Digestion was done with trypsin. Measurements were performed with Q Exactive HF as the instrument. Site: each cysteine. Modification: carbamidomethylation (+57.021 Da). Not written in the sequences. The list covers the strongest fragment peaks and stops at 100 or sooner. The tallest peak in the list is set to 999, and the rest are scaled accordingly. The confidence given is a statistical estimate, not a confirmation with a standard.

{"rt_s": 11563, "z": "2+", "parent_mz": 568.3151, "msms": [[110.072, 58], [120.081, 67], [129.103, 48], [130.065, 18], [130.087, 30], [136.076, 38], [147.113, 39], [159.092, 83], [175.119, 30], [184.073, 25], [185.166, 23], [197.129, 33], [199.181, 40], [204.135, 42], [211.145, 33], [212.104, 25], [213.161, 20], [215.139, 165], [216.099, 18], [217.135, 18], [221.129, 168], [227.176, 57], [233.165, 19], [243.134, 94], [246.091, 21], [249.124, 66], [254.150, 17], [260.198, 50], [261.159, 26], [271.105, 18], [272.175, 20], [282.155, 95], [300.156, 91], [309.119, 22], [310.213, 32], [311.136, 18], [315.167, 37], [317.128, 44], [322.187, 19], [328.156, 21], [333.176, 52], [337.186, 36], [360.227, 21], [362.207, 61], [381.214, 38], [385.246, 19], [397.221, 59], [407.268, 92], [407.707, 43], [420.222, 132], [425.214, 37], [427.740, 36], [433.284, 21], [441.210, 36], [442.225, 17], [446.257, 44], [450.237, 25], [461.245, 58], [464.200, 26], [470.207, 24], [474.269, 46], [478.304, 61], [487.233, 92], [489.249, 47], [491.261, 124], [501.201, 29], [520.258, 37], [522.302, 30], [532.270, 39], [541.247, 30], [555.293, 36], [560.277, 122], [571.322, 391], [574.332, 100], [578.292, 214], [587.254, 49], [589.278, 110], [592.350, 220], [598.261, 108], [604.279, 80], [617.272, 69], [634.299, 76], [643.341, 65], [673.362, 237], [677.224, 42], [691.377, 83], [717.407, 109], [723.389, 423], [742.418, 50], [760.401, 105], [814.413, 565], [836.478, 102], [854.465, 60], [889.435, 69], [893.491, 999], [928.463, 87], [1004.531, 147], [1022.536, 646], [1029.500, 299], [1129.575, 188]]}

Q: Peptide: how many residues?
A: Its length is 10 residues.

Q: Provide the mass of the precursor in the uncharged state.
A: (m/z − 1.00728) × 2 = 1134.616 Da.

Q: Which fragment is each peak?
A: 147.113 = y1 +K, 260.198 = y2 +L, 407.268 = y3 +F, 478.304 = y4 +A, 592.350 = y5 +N, 723.389 = y6 +M, 836.478 = y7 +L, 893.491 = y8 +G, 1022.536 = y9 +E, 243.134 = b2 +IE, 300.156 = b3 +G, 129.103 = y1-H2O, 130.087 = y1-NH3, 1004.531 = y9-H2O, 215.139 = a2, 317.128 = internal MNA, 464.200 = internal MNAF, 120.081 = imm. F

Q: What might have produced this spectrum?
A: IEGLMNAFLK [very strong]

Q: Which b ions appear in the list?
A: b2 and b3.

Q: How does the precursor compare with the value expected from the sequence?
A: The m/z should be 568.3126 in theory, so the error is +4.3 ppm.

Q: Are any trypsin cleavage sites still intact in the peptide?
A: Zero.